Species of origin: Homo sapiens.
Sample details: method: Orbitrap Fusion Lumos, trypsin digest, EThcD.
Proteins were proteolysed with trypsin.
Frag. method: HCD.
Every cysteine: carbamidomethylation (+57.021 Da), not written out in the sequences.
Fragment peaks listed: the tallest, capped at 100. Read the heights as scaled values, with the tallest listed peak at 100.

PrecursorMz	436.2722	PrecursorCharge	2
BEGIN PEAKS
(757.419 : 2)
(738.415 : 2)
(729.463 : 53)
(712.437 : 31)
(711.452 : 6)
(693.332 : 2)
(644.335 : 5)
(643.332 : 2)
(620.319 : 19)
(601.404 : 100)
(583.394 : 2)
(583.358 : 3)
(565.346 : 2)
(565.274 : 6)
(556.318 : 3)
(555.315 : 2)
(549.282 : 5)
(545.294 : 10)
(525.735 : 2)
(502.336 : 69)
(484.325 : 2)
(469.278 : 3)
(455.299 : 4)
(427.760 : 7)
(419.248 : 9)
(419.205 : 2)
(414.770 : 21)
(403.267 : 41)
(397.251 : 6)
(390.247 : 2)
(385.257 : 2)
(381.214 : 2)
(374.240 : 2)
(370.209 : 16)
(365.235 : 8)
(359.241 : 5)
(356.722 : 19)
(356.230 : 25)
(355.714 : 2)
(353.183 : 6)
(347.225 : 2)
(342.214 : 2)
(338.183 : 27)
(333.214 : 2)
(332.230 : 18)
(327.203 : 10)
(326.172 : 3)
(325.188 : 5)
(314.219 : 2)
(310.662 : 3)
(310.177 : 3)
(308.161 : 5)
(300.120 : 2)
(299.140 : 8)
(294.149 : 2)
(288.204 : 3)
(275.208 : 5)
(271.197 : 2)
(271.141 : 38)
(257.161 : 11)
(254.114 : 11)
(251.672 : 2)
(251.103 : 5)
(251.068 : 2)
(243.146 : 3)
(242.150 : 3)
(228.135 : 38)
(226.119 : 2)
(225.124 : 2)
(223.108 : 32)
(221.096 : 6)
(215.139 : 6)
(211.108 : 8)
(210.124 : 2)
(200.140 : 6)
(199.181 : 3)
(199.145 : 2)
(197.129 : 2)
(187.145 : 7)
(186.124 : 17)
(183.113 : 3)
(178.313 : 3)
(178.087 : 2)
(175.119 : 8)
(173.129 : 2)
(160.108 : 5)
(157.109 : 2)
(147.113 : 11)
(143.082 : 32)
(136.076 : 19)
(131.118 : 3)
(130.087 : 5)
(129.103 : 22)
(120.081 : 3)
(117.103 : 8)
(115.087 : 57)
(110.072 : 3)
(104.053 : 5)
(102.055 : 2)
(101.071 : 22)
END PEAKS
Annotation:
y_1 +K	147.11
y_2 +K	275.21
y_3 +G	332.23
y_4 +A	403.27
y_5 +V	502.34
y_5²⁺	251.67
y_6 +V	601.40
y_7 +Q	729.46
y_7²⁺	365.24
b_1 +[Carbamyl]-V	143.08
b_2 +Q	271.14
b_3 +V	370.21
b_4 +V	469.28
y_1-H2O	129.10
y_1-NH3	130.09
y_3-H2O	314.22
y_4-H2O	385.26
y_7-NH3	712.44
y_7-NH3²⁺	356.72
b_2-NH3	254.11
b_3-NH3	353.18
a_1	115.09
a_2	243.15
a_3	342.21
precursor-NH3²⁺	427.76
int. GK	186.12
int. VV	199.15
int. QV-CO	200.14
int. QV	228.14
int. AGK	257.16
int. QVV	327.20
int. VAGK	356.23
immonium Q	101.07
Shortlist:
  [Carbamyl]-VQVVAGKK, leaning
Observed mass: 870.530 Da